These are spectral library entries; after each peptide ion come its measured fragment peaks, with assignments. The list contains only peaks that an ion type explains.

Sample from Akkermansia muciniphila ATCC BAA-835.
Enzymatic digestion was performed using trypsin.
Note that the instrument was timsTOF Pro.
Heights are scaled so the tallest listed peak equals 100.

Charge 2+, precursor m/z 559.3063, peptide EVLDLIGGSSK
229.120, 6 b2+
324.191, 4 b3-H2O+
342.202, 8 b3+
378.199, 5 y4+
435.218, 50 y5+
439.217, 20 b4-H2O+
457.229, 7 b4+
548.302, 38 y6+
570.313, 4 b5+
661.385, 25 y7+
758.400, 4 y8-H2O+
776.411, 42 y8+
872.475, 4 y9-NH3+
889.497, 38 y9+
971.514, 100 b10+
Chance of being right: 99%

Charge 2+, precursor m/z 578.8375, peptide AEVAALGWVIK
201.086, 8 b2+
260.197, 11 y2+
282.143, 6 b3-H2O+
286.153, 4 WV internal
300.157, 21 b3+
343.176, 15 GWV internal
371.192, 11 b4+
442.226, 12 b5+
555.313, 4 b6+
602.364, 53 y5+
715.448, 49 y6+
786.482, 86 y7+
857.523, 100 y8+
956.586, 47 y9+
Chance of being right: 99%

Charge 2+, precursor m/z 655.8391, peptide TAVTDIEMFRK
272.161, 4 b3+
316.151, 3 VTD internal
450.282, 2 y3+
488.234, 4 b5+
560.793, 2 y9-H2O++
581.321, 8 y4+
596.314, 1 y10-H2O++
601.315, 2 b6+
605.316, 4 y10++
710.362, 14 y5+
823.448, 9 y6+
938.477, 9 y7+
1021.507, 1 y8-H2O+
1039.520, 29 y8+
1138.589, 26 y9+
1310.673, 100 precursor+
Chance of being right: 99%